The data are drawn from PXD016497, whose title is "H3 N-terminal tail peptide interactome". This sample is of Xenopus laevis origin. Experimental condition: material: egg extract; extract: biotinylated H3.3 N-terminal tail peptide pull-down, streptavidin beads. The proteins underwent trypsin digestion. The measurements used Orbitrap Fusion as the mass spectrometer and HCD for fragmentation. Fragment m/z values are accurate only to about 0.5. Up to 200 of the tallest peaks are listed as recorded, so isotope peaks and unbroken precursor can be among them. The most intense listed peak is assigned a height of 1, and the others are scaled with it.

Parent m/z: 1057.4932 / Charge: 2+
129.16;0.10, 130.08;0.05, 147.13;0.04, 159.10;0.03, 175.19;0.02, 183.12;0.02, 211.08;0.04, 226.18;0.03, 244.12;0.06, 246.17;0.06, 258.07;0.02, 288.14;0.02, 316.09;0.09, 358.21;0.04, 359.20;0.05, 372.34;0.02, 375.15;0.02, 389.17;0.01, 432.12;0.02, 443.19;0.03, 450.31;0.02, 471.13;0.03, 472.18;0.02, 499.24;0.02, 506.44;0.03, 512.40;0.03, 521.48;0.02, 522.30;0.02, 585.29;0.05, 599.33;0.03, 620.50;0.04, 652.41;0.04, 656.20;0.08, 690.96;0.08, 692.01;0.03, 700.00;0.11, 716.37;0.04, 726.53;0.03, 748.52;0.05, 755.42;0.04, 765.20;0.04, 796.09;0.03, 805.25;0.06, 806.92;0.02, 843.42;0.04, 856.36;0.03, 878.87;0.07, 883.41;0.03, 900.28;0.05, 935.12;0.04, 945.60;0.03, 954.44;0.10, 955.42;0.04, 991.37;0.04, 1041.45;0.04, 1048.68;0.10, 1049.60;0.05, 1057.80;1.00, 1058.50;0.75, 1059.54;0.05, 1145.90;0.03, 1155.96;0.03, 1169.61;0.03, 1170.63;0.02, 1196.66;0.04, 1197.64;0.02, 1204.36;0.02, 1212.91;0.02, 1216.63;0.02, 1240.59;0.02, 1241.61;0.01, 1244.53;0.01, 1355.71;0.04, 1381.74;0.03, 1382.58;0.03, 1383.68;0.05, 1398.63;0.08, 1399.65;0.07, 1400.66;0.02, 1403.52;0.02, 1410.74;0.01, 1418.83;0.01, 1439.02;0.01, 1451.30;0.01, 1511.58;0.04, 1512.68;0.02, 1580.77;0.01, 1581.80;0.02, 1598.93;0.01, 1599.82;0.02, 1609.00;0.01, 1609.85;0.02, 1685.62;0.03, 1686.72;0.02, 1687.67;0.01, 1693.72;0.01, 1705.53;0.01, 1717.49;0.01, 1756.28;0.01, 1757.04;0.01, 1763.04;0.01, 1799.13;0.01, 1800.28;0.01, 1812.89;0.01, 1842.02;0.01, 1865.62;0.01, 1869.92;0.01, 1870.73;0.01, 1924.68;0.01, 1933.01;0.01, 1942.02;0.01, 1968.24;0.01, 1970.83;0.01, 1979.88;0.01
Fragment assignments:
175.19  y1
246.17  y2
288.14  a2
316.09  b2
375.15  y3
512.40  y4
585.29  b5-H2O
599.33  y5
656.20  y6
755.42  y7
843.42  y16++
883.41  y8
935.12  b17++
954.44  y9
955.42  y9 isotope
1048.68  prec-H2O++
1196.66  y11
1197.64  y11 isotope
1511.58  y14
1512.68  y14 isotope
1580.77  y15-H2O
1598.93  y15
1685.62  y16
1686.72  y16 isotope
Top candidate: WELSSEGEEIAQVGSHEAR
Posterior probability: 0.99
Also possible: none
Calculated mass: 2112.9712 Da
Mass error: +0.3 ppm
Bond coverage: 14 of 18
Observed mass: 2112.972 Da